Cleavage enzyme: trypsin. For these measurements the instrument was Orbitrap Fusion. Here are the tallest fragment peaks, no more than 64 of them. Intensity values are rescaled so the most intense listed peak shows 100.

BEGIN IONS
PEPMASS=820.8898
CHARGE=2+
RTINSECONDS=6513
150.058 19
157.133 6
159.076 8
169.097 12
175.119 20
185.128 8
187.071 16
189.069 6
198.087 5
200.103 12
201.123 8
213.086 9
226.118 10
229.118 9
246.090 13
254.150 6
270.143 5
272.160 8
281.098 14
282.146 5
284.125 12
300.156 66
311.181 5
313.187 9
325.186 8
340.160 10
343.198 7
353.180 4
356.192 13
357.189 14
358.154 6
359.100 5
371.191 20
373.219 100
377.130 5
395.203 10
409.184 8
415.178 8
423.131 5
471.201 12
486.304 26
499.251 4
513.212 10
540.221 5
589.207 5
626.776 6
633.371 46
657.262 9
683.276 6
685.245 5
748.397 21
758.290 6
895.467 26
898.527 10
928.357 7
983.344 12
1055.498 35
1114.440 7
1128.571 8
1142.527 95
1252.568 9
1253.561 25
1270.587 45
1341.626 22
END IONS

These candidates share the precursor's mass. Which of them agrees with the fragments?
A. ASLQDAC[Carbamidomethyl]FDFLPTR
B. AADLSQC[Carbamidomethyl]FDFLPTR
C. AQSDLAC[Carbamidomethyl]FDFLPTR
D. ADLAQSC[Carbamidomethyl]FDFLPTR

D (ADLAQSC[Carbamidomethyl]FDFLPTR).

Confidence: firm
Peaks accounted for:
373.219,y_3
1142.527,y_9
300.156,b_3
633.371,y_5
1270.587,y_10
1055.498,y_8
895.467,y_7
486.304,y_4
1253.561,y_10-NH3
1341.626,y_11
748.397,y_6
175.119,y_1
371.191,b_4
187.071,b_2
356.192,y_3-NH3
200.103,AQ internal
229.118,DL internal
1252.568,y_10-H2O
313.187,LAQ internal
272.160,a_3
185.128,LA internal
159.076,a_2
201.123,DL-CO internal
343.198,a_4
157.133,LA-CO internal
282.146,b_3-H2O
423.131,C[Carbamidomethyl]FD internal
353.180,b_4-H2O
499.251,b_5